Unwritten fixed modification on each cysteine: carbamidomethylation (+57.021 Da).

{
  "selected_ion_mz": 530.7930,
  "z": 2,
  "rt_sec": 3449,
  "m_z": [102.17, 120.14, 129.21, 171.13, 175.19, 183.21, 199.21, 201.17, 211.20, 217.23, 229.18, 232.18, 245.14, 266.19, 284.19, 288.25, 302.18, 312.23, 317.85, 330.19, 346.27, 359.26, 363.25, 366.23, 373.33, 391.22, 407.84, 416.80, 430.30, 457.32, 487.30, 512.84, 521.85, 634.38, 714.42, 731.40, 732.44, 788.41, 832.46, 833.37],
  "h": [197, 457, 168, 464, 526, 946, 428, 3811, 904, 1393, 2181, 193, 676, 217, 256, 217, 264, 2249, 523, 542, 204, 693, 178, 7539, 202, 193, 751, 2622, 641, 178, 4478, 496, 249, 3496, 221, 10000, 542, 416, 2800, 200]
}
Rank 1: EVTPFGAALR (0.99)
Modified residues: none
Elemental formula: C48H77N13O14
Calculated monoisotopic mass: 1059.5713 Da
Precursor mass error: +0.1 ppm
Share of listed intensity explained: 86%
Precursor neutral mass: 1059.571 Da
Identified fragments: 731.40 (y7), 366.23 (y7 2+), 487.30 (y5), 201.17 (a2), 634.38 (y6), 832.46 (y8), 416.80 (y8 2+), 312.23 (b3-H2O), 229.18 (b2), 211.20 (b2-H2O), 359.26 (y3), 430.30 (y4), 330.19 (b3), 732.44 (y7 isotope), 175.19 (y1), 317.85 (y6 2+), 120.14 (imm(F)), 302.18 (a3), 521.85 (p-H2O 2+), 714.42 (y7-NH3), 288.25 (y2), 833.37 (y8 isotope), 102.17 (a1)

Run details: The sample derives from Salmonella phage SPN3US. Conditions of this sample: material: cells; medium: M9CA medium with glucose. Digestion of the proteins employed trypsin. Mass spectrometer: Orbitrap Fusion Lumos. The fragment scans are low resolution (about ±0.5 m/z).